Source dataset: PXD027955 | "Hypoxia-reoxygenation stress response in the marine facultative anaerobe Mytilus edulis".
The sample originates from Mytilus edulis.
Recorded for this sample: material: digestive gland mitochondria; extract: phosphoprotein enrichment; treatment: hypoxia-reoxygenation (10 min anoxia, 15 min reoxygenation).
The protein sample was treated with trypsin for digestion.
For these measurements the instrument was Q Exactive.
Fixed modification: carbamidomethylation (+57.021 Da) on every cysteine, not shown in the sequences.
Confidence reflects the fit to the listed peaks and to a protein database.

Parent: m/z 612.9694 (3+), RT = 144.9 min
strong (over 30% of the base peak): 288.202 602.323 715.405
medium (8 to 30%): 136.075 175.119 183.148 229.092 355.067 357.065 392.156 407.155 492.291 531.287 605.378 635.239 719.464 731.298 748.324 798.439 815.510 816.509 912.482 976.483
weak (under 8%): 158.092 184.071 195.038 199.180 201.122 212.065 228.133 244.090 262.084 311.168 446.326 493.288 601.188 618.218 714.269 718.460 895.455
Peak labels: y1 175.12; y2 288.20; y4 531.29; y5 602.32; y6 715.41; y8 976.48; b2 229.09; b3 392.16; b5 635.24; b6 748.32; y1-NH3 158.09; y7-CH4SO 798.44; y8-CH4SO 912.48; b2-NH3 212.07; b5-NH3 618.22; b6-NH3 731.30; internal-IN 228.13; internal-QD 244.09; internal-NM[Oxidation] 262.08; internal-YQD 407.16; immonium Y 136.08
Proposed peptide: NNYQDIINM[Oxidation]IAQDIR
Conf.: secure, 99%
Elemental formula: C77H125N23O27S
Error: +1.5 ppm
Explained intensity: 70%
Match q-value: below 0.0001
From protein: Ras GTPase-activating-like protein IQGAP1,Ras GTPase-activating-like protein IQGAP3,Ras GTPase-activating-like protein IQGAP2 (MEDL_30399, A0A8S3S8P5)